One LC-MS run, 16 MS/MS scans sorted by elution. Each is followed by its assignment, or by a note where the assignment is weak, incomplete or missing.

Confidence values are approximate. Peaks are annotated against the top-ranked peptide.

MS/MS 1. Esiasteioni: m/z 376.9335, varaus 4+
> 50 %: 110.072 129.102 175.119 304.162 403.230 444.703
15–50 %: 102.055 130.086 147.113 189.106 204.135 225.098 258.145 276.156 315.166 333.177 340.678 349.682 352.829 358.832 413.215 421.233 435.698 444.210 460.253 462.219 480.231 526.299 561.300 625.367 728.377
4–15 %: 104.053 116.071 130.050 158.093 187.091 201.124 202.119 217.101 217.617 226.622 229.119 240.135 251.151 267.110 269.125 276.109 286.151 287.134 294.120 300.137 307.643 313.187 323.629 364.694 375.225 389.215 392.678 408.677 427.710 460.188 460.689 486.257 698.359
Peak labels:
175.119 y1 +R
304.162 y2 +E
403.230 y3 +V
202.119 y3(2+)
286.151 b2 +ER
480.231 b4 +GH
158.093 y1-NH3
287.134 y2-NH3
269.125 b2-NH3
462.219 b4-H2O
102.055 a1
104.053 imm(M)
110.072 imm(H)
ID: ERGHM(+15.99)LE(-18.01)NHVER (long shot) / E(-18.01)RGHM(+15.99)LENHVER (long shot)
Precursor neutral mass: 1503.705 Da

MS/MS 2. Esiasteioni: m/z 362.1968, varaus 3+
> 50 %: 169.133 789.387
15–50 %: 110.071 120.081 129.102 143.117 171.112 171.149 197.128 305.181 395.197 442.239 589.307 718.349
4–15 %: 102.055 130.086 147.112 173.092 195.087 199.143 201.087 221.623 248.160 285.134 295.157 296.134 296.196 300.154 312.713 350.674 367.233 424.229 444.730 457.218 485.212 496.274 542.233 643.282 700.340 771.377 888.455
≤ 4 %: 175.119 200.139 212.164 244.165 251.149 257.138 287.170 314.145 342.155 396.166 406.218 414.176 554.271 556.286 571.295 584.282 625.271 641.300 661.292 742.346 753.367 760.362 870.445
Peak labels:
147.112 y1 +K
248.160 y2 +T
305.181 y3 +G
442.239 y4 +H
221.623 y4(2+)
589.307 y5 +F
295.157 y5(2+)
718.349 y6 +E
789.387 y7 +A
395.197 y7(2+)
888.455 y8 +V
444.730 y8(2+)
197.128 b2 +PV
296.196 b3 +V
367.233 b4 +A
496.274 b5 +E
129.102 y1-H2O
130.086 y1-NH3
287.170 y3-H2O
424.229 y4-H2O
571.295 y5-H2O
700.340 y6-H2O
350.674 y6-H2O(2+)
771.377 y7-H2O
870.445 y8-H2O
169.133 a2
143.117 int VA-CO
171.112 int VA
171.149 int VV-CO
173.092 int AE-CO
195.087 int HG
199.143 int VV
201.087 int AE
257.138 int FH-CO
285.134 int FH
296.134 int HGT
300.154 int VAE
342.155 int FHG
396.166 int EFH-H2O
414.176 int EFH
485.212 int AEFH
102.055 imm(E)
110.071 imm(H)
120.081 imm(F)
ID: PVVAEFHGTK (near certain)
Modifications: none
Explained intensity: 91%
Bonds covered: 8 of 9
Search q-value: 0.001
Precursor neutral mass: 1083.569 Da

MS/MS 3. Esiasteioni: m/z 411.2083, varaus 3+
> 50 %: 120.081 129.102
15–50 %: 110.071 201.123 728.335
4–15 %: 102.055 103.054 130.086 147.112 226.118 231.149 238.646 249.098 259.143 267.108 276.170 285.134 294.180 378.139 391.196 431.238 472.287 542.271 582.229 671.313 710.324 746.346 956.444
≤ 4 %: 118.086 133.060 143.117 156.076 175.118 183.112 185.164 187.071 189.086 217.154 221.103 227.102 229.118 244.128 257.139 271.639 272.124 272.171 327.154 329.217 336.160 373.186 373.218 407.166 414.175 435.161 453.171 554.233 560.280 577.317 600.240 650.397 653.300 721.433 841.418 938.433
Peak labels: nothing assigned
ID: no reliable match
Precursor neutral mass: 1230.603 Da

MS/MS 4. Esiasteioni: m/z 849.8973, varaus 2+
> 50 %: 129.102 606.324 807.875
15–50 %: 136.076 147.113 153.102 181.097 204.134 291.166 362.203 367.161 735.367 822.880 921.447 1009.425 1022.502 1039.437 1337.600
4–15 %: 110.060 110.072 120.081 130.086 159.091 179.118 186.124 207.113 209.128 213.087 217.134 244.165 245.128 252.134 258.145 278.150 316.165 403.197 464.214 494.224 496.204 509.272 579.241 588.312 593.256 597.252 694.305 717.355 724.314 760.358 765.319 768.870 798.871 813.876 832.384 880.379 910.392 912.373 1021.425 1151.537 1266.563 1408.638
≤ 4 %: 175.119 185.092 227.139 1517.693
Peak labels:
147.113 y1 +K
204.134 y2 +G
291.166 y3 +S
362.203 y4 +A
509.272 y5 +F
606.324 y6 +P
735.367 y7 +E
921.447 y8 +W
1022.502 y9 +T
1151.537 y10 +E
1266.563 y11 +D
1337.600 b10
1408.638 b11 +A
129.102 y1-H2O
130.086 y1-NH3
186.124 y2-H2O
588.312 y6-H2O
717.355 y7-H2O
316.165 int PFA
403.197 int PFAS
120.081 imm(F)
159.091 imm(W)
ID: K(+162.05)AADETWEPFASGK (very likely)
Modifications: a hexose on K1
Explained intensity: 47%
Bonds covered: 11 of 13
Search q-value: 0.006
Precursor neutral mass: 1697.780 Da

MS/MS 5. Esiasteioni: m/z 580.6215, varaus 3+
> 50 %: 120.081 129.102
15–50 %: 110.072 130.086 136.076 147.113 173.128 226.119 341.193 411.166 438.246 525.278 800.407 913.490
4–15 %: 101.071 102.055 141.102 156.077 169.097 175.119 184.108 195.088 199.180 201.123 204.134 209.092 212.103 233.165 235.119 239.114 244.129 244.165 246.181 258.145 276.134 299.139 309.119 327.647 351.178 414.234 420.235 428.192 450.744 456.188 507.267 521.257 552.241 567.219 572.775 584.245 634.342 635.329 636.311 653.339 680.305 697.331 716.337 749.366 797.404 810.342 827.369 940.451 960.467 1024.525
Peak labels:
147.113 y1 +K
204.134 y2 +G
341.193 y3 +H
438.246 y4 +P
525.278 y5 +S
653.339 y6 +Q
800.407 y7 +F
913.490 y8 +L
226.119 b2 +D(-18.01)K
552.241 b5 +PDN
827.369 b7 +FQ
940.451 b8 +L
129.102 y1-H2O
130.086 y1-NH3
420.235 y4-H2O
507.267 y5-H2O
635.329 y6-H2O
636.311 y6-NH3
1024.525 y9-NH3
749.366 y13-NH3(2+)
209.092 b2-NH3
810.342 b7-NH3
195.088 int HG
235.119 int PH
276.134 int FQ
101.071 imm(Q)
110.072 imm(H)
120.081 imm(F)
ID: D(-18.01)KPDNFQLFQSPHGK (toss-up) / DKPD(-18.01)NFQLFQSPHGK (long shot)
Precursor neutral mass: 1738.843 Da

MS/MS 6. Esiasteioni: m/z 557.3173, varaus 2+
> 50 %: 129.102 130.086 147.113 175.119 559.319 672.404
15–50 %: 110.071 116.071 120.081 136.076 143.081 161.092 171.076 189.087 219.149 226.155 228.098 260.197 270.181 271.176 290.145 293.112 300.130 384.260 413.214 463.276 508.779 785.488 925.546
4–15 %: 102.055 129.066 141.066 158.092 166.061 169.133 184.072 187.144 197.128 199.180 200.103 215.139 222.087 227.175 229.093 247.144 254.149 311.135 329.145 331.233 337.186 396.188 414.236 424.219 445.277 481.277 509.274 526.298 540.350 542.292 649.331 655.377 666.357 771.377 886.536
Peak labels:
147.113 y1 +K
260.197 y2 +I
331.233 y3 +A
445.277 y4 +N
559.319 y5 +N
672.404 y6 +L
785.488 y7 +L
925.546 y9 +GT(-18.01)
463.276 y9(2+)
189.087 b2 +ST
329.145 b4 +GT(-18.01)
129.102 y1-H2O
130.086 y1-NH3
542.292 y5-NH3
655.377 y6-NH3
171.076 b2-H2O
228.098 b3-H2O
311.135 b4-H2O
424.219 b5-H2O
161.092 a2
141.066 int GT(-18.01)
169.133 int T(-18.01)L-CO
197.128 int T(-18.01)L
199.180 int LL-CO
227.175 int LL
229.093 int NN
254.149 int GT(-18.01)L
300.130 int NNA
413.214 int LNNA
ID: STGT(-18.01)LLNNAIK (likely)
Precursor neutral mass: 1112.620 Da

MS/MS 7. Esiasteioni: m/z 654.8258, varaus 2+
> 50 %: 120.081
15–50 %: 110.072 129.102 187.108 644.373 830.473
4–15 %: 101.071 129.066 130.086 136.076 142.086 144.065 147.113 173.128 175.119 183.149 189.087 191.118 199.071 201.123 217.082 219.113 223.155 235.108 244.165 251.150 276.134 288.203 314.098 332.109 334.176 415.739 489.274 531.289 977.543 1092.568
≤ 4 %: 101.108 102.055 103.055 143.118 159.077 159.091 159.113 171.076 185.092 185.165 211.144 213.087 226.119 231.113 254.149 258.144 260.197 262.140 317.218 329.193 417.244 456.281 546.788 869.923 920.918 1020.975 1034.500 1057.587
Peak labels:
175.119 y1 +R
288.203 y2 +L
417.244 y3 +E
531.289 y4 +N
644.373 y5 +L
830.473 y6 +K(+58.01)
415.739 y6(2+)
977.543 y7 +F
489.274 y7(2+)
1092.568 y8 +D
546.788 y8(2+)
217.082 b2 +DT
332.109 b3 +D
199.071 b2-H2O
314.098 b3-H2O
189.087 a2
334.176 int FK(+58.01)
102.055 imm(E)
120.081 imm(F)
ID: DTDFK(+58.01)LNELR (likely)
Precursor neutral mass: 1307.637 Da

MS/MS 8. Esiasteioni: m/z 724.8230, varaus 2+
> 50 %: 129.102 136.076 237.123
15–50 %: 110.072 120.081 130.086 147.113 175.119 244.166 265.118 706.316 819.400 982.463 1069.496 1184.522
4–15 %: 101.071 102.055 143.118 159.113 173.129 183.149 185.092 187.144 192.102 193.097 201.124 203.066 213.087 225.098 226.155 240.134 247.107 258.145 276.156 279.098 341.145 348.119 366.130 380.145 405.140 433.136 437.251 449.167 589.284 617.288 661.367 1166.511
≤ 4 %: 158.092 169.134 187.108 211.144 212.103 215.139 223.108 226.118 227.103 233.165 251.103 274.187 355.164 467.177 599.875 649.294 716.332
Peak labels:
175.119 y1 +R
274.187 y2 +V
437.251 y3 +Y
649.294 y5 +D(-18.01)D
706.316 y6 +G
819.400 y7 +L
982.463 y8 +Y
1069.496 y9 +S
1184.522 y10 +D
265.118 b2 +TY
380.145 b3 +D
467.177 b4 +S
158.092 y1-NH3
1166.511 y10-H2O
247.107 b2-H2O
449.167 b4-H2O
237.123 a2
203.066 int DS
223.108 int SY-CO
251.103 int SY
279.098 int YD
348.119 int YDS-H2O
366.130 int YDS
433.136 int GD(-18.01)DY
136.076 imm(Y)
ID: TYDSYLGD(-18.01)DYVR (toss-up) / TYDSYLGDD(-18.01)YVR (toss-up)
Precursor neutral mass: 1447.631 Da

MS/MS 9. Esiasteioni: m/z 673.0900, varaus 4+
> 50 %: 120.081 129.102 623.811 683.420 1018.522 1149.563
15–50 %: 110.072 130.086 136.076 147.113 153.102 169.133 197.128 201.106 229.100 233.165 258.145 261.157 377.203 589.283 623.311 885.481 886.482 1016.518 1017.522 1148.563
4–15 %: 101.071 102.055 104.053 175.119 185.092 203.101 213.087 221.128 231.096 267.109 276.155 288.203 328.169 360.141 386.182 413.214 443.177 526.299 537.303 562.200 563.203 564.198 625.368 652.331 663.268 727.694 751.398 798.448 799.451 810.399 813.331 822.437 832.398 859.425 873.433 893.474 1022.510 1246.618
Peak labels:
147.113 y1 +K
276.155 y2 +E
625.368 y11(2+)
623.311 y22(4+)
589.283 b5
1149.563 b21(2+)
129.102 y1-H2O
130.086 y1-NH3
258.145 y2-H2O
810.399 y7-NH3
102.055 imm(E)
104.053 imm(M)
ID: TPM(+15.99)RSSSSWSGC(+57.02)VLLVPPPKNDEK picked at isotope +1 (long shot) / TPMRSSSSW(+15.99)SGC(+57.02)VLLVPPPKNDEK picked at isotope +1 (long shot)
Precursor neutral mass: 2688.331 Da (M+1 peak)

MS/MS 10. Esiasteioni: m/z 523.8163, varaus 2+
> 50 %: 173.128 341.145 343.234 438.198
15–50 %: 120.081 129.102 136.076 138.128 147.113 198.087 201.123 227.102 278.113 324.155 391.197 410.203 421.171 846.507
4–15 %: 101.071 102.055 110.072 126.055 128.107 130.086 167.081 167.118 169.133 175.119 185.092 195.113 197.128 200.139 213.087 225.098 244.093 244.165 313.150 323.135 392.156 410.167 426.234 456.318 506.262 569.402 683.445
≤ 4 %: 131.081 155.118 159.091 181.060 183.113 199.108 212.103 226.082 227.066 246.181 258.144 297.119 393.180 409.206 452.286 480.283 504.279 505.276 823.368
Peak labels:
147.113 y1 +K
246.181 y2 +V
343.234 y3 +P
456.318 y4 +L
569.402 y5 +L
683.445 y6 +N
846.507 y7 +Y
201.123 b2 +TV
129.102 y1-H2O
130.086 y1-NH3
183.113 b2-H2O
173.128 a2
391.197 int YNL
504.279 int YNLL
136.076 imm(Y)
ID: TVYNLLPVK (near certain)
Modifications: none
Explained intensity: 40%
Bonds covered: 7 of 8
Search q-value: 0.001
Precursor neutral mass: 1045.618 Da
Peptide ends: one end was not made by the enzyme

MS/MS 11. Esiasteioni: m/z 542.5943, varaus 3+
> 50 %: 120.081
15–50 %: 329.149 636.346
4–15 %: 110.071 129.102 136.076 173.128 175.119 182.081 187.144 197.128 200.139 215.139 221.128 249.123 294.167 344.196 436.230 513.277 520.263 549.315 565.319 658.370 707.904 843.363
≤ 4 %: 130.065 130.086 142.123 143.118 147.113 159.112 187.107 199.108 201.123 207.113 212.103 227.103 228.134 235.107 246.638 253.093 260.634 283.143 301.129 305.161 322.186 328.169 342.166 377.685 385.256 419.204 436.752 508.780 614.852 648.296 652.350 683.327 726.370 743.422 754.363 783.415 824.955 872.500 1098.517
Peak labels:
175.119 y1 +R
322.186 y2 +F
436.230 y3 +N
549.315 y4 +I
636.346 y5 +S
783.415 y6 +F
1098.517 y9 +S(+27.99)EA
228.134 b2 +NL
843.363 b7
305.161 y2-NH3
419.204 y3-NH3
200.139 a2
173.128 int SI-CO
201.123 int SI
207.113 int FS-CO
235.107 int FS
253.093 int HS(+27.99)
301.129 int YH
110.071 imm(H)
120.081 imm(F)
136.076 imm(Y)
ID: NLYHS(+27.99)EAFSINFR (very likely)
Modifications: formylation on S5
Explained intensity: 51%
Bonds covered: 8 of 12
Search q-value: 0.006
Precursor neutral mass: 1624.761 Da

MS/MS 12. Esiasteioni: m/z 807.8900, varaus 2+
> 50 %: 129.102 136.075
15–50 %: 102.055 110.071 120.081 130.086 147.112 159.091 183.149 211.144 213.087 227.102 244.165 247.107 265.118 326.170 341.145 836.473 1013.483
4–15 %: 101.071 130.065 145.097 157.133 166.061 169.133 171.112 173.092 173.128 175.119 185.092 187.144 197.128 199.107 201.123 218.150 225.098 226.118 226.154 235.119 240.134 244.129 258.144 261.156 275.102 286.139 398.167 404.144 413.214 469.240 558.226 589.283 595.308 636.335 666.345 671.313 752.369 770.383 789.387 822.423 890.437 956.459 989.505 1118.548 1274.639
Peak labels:
147.112 y1 +K
218.150 y2 +A
595.308 y5 +FET
789.387 y7 +GH
890.437 y8 +T
989.505 y9 +V
1118.548 y10 +E
1274.639 y12 +GV
213.087 b2 +PD
341.145 b3 +Q
398.167 b4 +G
129.102 y1-H2O
130.086 y1-NH3
201.123 y2-NH3
185.092 a2
240.134 int VTG-H2O
258.144 int VTG
286.139 int GVE
101.071 imm(Q)
102.055 imm(E)
110.071 imm(H)
120.081 imm(F)
ID: PDQGVEVTGHFETAK (near certain)
Modifications: none
Explained intensity: 45%
Bonds covered: 10 of 14
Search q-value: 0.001
Precursor neutral mass: 1613.765 Da
Peptide ends: one end was not made by the enzyme

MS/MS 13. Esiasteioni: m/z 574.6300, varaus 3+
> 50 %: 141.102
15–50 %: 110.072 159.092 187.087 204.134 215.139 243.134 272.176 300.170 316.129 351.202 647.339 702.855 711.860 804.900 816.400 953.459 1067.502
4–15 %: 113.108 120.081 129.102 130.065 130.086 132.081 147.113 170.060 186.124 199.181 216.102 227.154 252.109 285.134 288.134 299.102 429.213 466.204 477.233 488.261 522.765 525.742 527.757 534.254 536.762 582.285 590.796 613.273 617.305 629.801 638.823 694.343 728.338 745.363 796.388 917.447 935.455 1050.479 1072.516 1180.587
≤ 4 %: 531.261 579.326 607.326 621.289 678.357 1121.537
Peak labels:
147.113 y1 +K
204.134 y2 +G
351.202 y3 +F
488.261 y4 +H
617.305 y5 +E
745.363 y6 +Q
816.400 y7 +A
953.459 y8 +H
477.233 y8(2+)
1067.502 y9 +N
534.254 y9(2+)
1180.587 y10 +L
590.796 y10(2+)
647.339 y11(2+) +L
711.860 y12(2+) +E
804.900 y13(2+) +W
300.170 b2 +IW
429.213 b3 +E
129.102 y1-H2O
130.086 y1-NH3
186.124 y2-H2O
728.338 y6-NH3
935.455 y8-H2O
1050.479 y9-NH3
525.742 y9-NH3(2+)
582.285 y10-NH3(2+)
638.823 y11-NH3(2+)
702.855 y12-H2O(2+)
796.388 y13-NH3(2+)
272.176 a2
215.139 int EL-CO
243.134 int EL
252.109 int NH
285.134 int HF
288.134 int WE-CO
316.129 int WE
466.204 int HAQE
110.072 imm(H)
120.081 imm(F)
159.092 imm(W)
ID: IWELLNHAQEHFGK (near certain)
Modifications: none
Explained intensity: 71%
Bonds covered: 13 of 13
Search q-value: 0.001
Precursor neutral mass: 1720.868 Da
Peptide ends: one end was not made by the enzyme

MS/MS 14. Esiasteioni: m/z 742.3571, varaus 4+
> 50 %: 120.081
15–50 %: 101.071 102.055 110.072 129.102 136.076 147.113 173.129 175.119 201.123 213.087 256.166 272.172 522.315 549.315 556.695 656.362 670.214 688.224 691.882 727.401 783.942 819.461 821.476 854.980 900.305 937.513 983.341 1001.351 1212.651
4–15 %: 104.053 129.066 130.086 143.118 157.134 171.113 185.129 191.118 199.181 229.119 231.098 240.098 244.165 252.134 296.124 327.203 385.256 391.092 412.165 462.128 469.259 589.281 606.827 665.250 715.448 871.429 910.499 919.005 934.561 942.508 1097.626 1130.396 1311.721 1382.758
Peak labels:
175.119 y1 +R
272.172 y2 +P
385.256 y3 +L
522.315 y4 +H
821.476 y6 +NK(+57.02)
934.561 y7 +I
1097.626 y8 +Y
549.315 y8(2+)
1212.651 y9 +D
606.827 y9(2+)
1311.721 y10 +V
656.362 y10(2+)
1382.758 y11 +A
691.882 y11(2+)
727.401 y12(2+) +A
783.942 y13(2+) +L
819.461 y14(2+) +A
854.980 y15(2+) +A
919.005 y16(2+) +Q
688.224 b6
900.305 b8 +PD
1001.351 b9 +T
1130.396 b10 +E
910.499 y16-NH3(2+)
670.214 b6-H2O
983.341 b9-H2O
102.055 a1
143.118 int AV-CO
157.134 int AL-CO
171.113 int AV
185.129 int AL
213.087 int DP
231.098 int TE
256.166 int AAL
327.203 int AALA
391.092 int C(+57.02)DD
462.128 int AC(+57.02)DD
101.071 imm(Q)
110.072 imm(H)
136.076 imm(Y)
ID: EPAC(+57.02)DDPDTEQAALAAVDYINK(+57.02)HLPR (likely)
Precursor neutral mass: 2965.399 Da

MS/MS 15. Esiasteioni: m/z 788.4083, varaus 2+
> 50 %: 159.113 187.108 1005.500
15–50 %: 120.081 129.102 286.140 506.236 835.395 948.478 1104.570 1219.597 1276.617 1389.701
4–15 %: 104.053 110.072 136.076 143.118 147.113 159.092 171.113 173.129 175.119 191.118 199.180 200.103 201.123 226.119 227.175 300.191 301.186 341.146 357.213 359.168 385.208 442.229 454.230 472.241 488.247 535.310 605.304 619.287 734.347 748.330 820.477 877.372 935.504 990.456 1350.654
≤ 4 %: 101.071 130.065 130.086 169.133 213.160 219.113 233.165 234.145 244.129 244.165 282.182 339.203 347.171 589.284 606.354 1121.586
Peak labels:
175.119 y1 +R
359.168 y3 +SD(-18.01)
506.236 y4 +F
605.304 y5 +V
734.347 y6 +E
835.395 y7 +T
948.478 y8 +I
1005.500 y9 +G
1104.570 y10 +V
1219.597 y11 +D
1276.617 y12 +G
1389.701 y13 +L
187.108 b2 +SV
300.191 b3 +L
357.213 b4 +G
472.241 b5 +D
282.182 b3-H2O
339.203 b4-H2O
454.230 b5-H2O
159.113 a2
143.118 int LG-CO
171.113 int LG
213.160 int VL
286.140 int LGD
385.208 int VLGD
120.081 imm(F)
ID: SVLGDVGITEVFSD(-18.01)R (toss-up) / SVLGDVGITEVFS(-18.01)DR (long shot)
Precursor neutral mass: 1574.802 Da

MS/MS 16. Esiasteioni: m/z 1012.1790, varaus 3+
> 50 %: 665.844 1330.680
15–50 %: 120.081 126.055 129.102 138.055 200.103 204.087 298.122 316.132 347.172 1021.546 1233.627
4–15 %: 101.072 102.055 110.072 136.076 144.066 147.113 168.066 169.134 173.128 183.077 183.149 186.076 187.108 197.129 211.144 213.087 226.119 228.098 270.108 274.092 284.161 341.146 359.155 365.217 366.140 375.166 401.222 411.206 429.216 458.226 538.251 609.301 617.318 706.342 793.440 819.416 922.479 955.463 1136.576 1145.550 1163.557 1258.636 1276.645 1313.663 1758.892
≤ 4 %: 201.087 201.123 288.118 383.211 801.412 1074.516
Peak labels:
793.440 y6
922.479 y7 +E
1021.546 y8 +V
1136.576 y9 +D
1233.627 y10 +P
617.318 y10(2+)
1330.680 y11 +P
665.844 y11(2+)
1758.892 y15
288.118 b3 +GTE
359.155 b4 +A
458.226 b5 +V
1163.557 b12
1276.645 b13 +I
1313.663 y11-NH3
270.108 b3-H2O
341.146 b4-H2O
1074.516 b11-H2O
1145.550 b12-H2O
1258.636 b13-H2O
173.128 int SL-CO
183.077 int EA-H2O
183.149 int IP-CO
201.087 int EA
201.123 int SL
211.144 int IP
213.087 int PD
298.122 int PMS-H2O
316.132 int PMS
429.216 int IPMS
538.251 int PPDVE
102.055 imm(E)
120.081 imm(F)
ID: GTEAVGSTFLEAIPMSLPPDVEFNRPFL (very likely)
Modifications: none
Explained intensity: 62%
Bonds covered: 11 of 27
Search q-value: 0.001
Precursor neutral mass: 3033.515 Da
Peptide ends: one end was not made by the enzyme

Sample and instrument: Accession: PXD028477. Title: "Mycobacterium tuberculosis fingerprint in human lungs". Organisms in this study: Homo sapiens and Mycobacterium tuberculosis H37Rv. Proof-of-concept study testing whether pulmonary tuberculosis can be diagnosed from exhaled breath condensate (EBC) by detecting Mycobacterium tuberculosis lipids, lipoarabinomannan and proteins. Label-free proteomics compared individual EBCs from smear-positive adult TB patients and culture- or smear-positive children with healthy adults, healthy children and adults with bacterial pneumonia, and followed some children during anti-TB treatment. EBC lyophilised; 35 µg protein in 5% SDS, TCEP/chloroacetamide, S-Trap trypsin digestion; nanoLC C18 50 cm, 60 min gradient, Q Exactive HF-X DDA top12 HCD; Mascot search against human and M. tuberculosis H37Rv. Conditions of this sample: material: exhaled breath condensate; extract: total protein, trypsin digest. The peptides come from proteins digested with trypsin. The experiment used Q Exactive HF-X as its mass spectrometer.